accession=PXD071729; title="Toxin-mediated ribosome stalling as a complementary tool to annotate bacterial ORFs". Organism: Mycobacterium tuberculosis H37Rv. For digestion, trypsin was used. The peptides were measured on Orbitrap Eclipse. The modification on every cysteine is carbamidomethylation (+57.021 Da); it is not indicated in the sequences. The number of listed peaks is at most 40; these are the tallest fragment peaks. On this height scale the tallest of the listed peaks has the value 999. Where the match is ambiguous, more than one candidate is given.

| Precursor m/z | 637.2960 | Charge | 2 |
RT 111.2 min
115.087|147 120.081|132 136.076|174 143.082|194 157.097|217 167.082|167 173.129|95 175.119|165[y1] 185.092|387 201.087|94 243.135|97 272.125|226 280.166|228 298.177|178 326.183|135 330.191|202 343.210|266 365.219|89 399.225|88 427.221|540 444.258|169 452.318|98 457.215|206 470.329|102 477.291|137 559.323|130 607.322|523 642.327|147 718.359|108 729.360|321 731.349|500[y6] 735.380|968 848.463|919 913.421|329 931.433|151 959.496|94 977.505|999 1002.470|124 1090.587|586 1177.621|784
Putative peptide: GQDEIPTDWGR
Confidence: tentative
Measured neutral mass: 1272.577 Da